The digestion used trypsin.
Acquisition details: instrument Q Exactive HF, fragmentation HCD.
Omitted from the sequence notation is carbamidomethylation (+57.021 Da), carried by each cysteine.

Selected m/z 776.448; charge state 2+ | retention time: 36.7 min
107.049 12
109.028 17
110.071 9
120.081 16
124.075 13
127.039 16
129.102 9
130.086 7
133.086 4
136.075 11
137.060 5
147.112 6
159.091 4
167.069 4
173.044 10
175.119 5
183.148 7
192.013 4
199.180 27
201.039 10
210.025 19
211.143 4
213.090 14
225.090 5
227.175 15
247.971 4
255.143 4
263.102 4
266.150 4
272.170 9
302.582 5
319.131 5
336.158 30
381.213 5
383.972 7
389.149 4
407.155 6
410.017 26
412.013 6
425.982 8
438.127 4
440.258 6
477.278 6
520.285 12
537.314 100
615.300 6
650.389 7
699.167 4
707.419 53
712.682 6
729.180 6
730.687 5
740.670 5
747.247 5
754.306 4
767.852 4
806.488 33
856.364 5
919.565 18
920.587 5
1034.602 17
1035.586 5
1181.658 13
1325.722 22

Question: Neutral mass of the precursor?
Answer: Take the m/z, subtract 1.00728, multiply what remains by 2, and you get 1550.881 Da.

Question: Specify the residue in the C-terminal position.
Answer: R (arginine).

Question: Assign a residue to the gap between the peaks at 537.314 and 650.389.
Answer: The match is leucine or isoleucine (L/I): gap 113.075, residue mass 113.084.

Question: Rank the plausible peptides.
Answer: LLGSFDLVGIPPAPR (confident)

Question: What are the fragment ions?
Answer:
y1 +R	175.119
y2 +P	272.170
y4 +PA	440.258
y5 +P	537.314
y6 +I	650.389
y7 +G	707.419
y8 +V	806.488
y9 +L	919.565
y10 +D	1034.602
y11 +F	1181.658
y13 +GS	1325.722
b2 +LL	227.175
y2-NH3	255.143
y5-NH3	520.285
a2	199.180
IP-CO internal	183.148
IP internal	211.143
FD internal	263.102
PPA internal	266.150
GSFD internal	407.155
immonium F	120.081

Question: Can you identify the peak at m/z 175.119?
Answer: The signal at m/z 175.119 is annotated y1: the last residue (R), charge 1+.

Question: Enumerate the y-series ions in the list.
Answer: y1, y2, y4, y5, y6, y7, y8, y9, y10, y11 and y13.

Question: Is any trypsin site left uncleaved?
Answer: The peptide contains none.

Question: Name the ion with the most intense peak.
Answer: The peak at m/z 537.314 is the ion y5, which here means the last 5 residues (PPAPR), charge 1+.